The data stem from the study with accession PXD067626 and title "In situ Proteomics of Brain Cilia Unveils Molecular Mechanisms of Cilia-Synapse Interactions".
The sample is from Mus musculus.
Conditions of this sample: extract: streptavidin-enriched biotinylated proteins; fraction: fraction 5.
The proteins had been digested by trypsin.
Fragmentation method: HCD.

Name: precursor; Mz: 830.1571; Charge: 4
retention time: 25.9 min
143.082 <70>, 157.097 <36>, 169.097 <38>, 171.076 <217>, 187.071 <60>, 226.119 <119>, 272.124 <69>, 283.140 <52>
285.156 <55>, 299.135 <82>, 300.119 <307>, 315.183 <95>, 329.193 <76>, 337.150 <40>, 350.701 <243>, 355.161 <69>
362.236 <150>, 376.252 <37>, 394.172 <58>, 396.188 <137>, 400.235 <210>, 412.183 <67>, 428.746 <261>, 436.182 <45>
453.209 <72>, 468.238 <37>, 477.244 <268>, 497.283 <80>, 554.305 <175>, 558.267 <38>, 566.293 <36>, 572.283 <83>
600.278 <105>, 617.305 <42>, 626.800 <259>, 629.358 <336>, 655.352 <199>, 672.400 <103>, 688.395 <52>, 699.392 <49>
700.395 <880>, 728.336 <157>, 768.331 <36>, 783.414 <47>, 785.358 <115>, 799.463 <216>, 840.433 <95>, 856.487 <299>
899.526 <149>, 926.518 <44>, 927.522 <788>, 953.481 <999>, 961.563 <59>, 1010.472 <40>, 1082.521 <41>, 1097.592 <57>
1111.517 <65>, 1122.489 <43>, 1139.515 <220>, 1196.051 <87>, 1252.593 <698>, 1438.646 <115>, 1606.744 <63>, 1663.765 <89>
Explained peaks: 329.193 (y3 +GPR), 497.283 (y5 +PA), 554.305 (y6 +G), 655.352 (y7 +T), 783.414 (y8 +Q), 840.433 (y9 +G), 953.481 (y10 +P(ox)), 477.244 (y10 2+), 1082.521 (y11 +E), 1252.593 (y13 +P(ox)G), 626.800 (y13 2+), 1438.646 (y15 +GE), 1606.744 (y17 +PA), 1663.765 (y18 +G), 1196.051 (y25 2+), 362.236 (b1 +(tmtpro)-G), 629.358 (b4 +PP(ox)G), 700.395 (b5 +A), 799.463 (b6 +V), 856.487 (b7 +G), 927.522 (b8 +A), 1097.592 (b10 +P(ox)G), 468.238 (y10-H2O 2+), 672.400 (a5), 899.526 (a8), 143.082 (internal P(ox)G-CO), 157.097 (internal VG), 169.097 (internal PA), 171.076 (internal P(ox)G), 187.071 (internal GE), 226.119 (internal PQ), 283.140 (internal GPQ), 285.156 (internal GAVG), 299.135 (internal P(ox)GQ), 300.119 (internal GEP(ox)), 355.161 (internal PAGE), 396.188 (internal P(ox)GPQ), 453.209 (internal P(ox)GPQG), 558.267 (internal PQGFQ), 600.278 (internal P(ox)GPQGF)
Likeliest peptide: (tmtpro)-GPP(ox)GAVGAP(ox)GPQGFQGPAGEP(ox)GEP(ox)GQTGPAGPR
Estimated probability: 0.70
Other candidates: other - 0.30
Precursor neutral mass: 3316.599 Da